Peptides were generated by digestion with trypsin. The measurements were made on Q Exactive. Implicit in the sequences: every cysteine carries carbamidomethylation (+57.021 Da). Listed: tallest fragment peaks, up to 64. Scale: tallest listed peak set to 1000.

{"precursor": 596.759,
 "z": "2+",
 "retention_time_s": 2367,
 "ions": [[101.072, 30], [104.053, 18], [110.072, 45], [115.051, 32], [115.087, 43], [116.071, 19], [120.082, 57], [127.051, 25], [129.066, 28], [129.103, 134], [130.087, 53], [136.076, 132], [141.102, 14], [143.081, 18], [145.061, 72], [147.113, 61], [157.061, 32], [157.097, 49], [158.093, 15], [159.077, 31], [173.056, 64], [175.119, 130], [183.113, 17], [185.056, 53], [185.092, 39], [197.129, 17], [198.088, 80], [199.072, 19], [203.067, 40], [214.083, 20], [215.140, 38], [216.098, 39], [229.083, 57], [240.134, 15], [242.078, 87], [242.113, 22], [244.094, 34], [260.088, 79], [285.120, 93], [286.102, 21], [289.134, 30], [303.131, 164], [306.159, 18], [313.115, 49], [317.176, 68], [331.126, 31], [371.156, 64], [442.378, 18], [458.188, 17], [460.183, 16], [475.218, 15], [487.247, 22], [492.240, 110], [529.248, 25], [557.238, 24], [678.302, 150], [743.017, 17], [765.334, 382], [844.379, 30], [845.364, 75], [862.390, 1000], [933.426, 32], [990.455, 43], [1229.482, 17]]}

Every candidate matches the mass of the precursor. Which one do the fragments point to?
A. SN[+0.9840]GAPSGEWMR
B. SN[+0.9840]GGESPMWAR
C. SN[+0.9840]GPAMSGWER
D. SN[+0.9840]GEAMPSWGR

A, which is SN[+0.9840]GAPSGEWMR. The b and y ion matches total 11 for A, 5 for B, 6 for C and 5 for D.

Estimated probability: 0.98
Annotation:
mz,ion
101.072,internal GA-CO
104.053,imm. M
127.051,internal SG-H2O
129.066,internal GA
145.061,internal SG
157.097,internal PS-CO
158.093,y1-NH3
173.056,internal N[+0.9840]G
175.119,y1
185.056,b2-H2O
185.092,internal PS
203.067,b2
242.078,b3-H2O
242.113,internal PSG
244.094,internal N[+0.9840]GA
260.088,b3
289.134,y2-NH3
303.131,a4
306.159,y2
313.115,b4-H2O
331.126,b4
371.156,internal PSGE
460.183,internal SGEW
475.218,y3-NH3
492.240,y3
557.238,internal PSGEW
678.302,y5
765.334,y6
844.379,y7-H2O
845.364,y7-NH3
862.390,y7
933.426,y8
990.455,y9